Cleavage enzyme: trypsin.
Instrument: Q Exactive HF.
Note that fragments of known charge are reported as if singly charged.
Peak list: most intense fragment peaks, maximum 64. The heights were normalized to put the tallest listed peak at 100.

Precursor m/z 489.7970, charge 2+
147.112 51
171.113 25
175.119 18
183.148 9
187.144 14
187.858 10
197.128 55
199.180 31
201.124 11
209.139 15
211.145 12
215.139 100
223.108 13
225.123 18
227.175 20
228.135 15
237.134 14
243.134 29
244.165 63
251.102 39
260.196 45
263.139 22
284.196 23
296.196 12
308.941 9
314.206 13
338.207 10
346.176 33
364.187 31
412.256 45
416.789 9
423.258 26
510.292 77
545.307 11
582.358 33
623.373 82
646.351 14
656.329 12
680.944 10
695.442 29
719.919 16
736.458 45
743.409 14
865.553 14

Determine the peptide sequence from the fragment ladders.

Charge 2+ and m/z 489.7970 put the neutral mass of the precursor at 977.579 Da.

y ions in order from the C-terminus, measured from water plus a proton (19.018):
y1 147.112: +128.094 = K
y2 260.196: +113.084 = L/I
y3 423.258: +163.062 = Y
y4 510.292: +87.034 = S
y5 623.373: +113.081 = L/I
y6 736.458: +113.085 = L/I
Remaining mass between the last y ion and MH+: 242.13 = tentatively E + L/I, or K + N, order unknown

Result: [242.13]LLSYLK, incomplete where a mass is shown. Mass does not tell L from I, so L stands for either.

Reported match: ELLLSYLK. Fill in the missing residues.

The gap of 242.13 is EL, calculated 242.127.
Whole peptide: calculated 977.580 Da, measured 977.579.

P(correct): 99%
Identified fragments: 147.112 y1 | 199.180 LL-CO internal | 201.124 LS internal | 215.139 a2 | 223.108 SY-CO internal | 225.123 b2-H2O | 227.175 LL internal | 243.134 b2 | 251.102 SY internal | 260.196 y2 | 296.196 LLS-H2O internal | 314.206 LLS internal | 338.207 b3-H2O | 346.176 LSY-H2O internal | 364.187 LSY internal | 423.258 y3 | 510.292 y4 | 623.373 y5 | 736.458 y6